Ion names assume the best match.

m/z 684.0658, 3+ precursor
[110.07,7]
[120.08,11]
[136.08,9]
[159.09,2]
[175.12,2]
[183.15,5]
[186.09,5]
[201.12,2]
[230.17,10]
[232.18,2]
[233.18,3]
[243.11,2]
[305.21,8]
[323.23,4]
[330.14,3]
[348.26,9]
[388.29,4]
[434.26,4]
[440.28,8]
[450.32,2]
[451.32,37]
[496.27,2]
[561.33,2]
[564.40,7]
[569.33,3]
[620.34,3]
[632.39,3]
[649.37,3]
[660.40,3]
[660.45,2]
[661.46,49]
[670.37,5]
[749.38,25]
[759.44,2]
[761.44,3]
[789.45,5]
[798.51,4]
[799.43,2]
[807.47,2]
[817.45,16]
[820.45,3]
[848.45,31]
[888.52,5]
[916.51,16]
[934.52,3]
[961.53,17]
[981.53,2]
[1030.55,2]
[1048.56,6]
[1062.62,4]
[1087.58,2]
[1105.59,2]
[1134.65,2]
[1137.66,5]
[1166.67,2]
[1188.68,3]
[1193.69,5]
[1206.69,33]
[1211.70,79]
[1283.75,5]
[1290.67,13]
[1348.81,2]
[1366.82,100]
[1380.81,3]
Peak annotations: 451.32: y1, 564.40: y2, 661.46: y3, 434.26: b1, 620.34: b2, 749.38: b3, 848.45: b4, 961.53: b5, 1048.56: b6, 1105.59: b7, 1290.67: b9, 1030.55: b6-H2O, 1087.58: b7-H2O, 820.45: a4, 243.11: internal GQG, 330.14: internal SGQG, 159.09: imm(W), 305.21: intact tag
Sequence: (+304.21)-EWEVLSGQGVPLK(+304.21) 0.99
PTMs: a TMTpro tag on the N-terminus and a TMTpro tag on K13 | Elemental formula: C82[13C]14H154N18[15N]4O26 | Theoretical neutral mass: 2049.1756 Da | Mass error: -0.0 ppm | Matched intensity: 34% | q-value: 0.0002 | Precursor neutral mass: 2049.176 Da

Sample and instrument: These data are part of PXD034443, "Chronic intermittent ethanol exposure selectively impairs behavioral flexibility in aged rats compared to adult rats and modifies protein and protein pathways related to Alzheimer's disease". Species of origin: Rattus norvegicus. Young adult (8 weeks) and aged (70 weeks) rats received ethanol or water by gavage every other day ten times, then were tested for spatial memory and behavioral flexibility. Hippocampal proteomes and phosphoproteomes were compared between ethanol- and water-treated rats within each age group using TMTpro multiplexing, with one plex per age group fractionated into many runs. Protein cleavage by trypsin. MS instrument: Q Exactive HF.